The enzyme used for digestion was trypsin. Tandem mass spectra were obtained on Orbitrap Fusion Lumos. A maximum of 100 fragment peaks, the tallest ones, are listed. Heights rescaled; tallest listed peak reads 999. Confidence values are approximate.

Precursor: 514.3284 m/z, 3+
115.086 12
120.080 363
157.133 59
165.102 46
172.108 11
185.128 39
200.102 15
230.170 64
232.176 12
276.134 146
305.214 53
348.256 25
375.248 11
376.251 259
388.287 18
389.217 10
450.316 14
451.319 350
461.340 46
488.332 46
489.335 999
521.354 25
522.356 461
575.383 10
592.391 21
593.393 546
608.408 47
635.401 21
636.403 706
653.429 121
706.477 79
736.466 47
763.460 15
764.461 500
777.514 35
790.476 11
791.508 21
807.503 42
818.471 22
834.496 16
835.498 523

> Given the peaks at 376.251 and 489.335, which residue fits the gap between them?
The gap equals 113.084 and corresponds to leucine or isoleucine (L/I), which has a residue mass of 113.084.

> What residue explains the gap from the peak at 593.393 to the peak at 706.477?
The two peaks differ by 113.084; this matches leucine or isoleucine (L/I), residue mass 113.084.

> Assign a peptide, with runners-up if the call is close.
1) (+304.21)-AIFQAIAAK(+304.21) (0.99)

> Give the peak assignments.
| m/z | ion |
|---|---|
| 120.080 | immonium F |
| 157.133 | internal-AI-CO |
| 172.108 | internal-QA-CO |
| 185.128 | internal-AI |
| 200.102 | internal-QA |
| 276.134 | internal-FQ |
| 305.214 | tag ion |
| 348.256 | a1 |
| 376.251 | b1 |
| 389.217 | internal-IFQ |
| 451.319 | y1 |
| 461.340 | a2 |
| 489.335 | b2 |
| 522.356 | y2 |
| 575.383 | y3-H2O |
| 593.393 | y3 |
| 608.408 | a3 |
| 636.403 | b3 |
| 706.477 | y4 |
| 736.466 | a4 |
| 764.461 | b4 |
| 777.514 | y5 |
| 807.503 | a5 |
| 818.471 | b5-NH3 |
| 835.498 | b5 |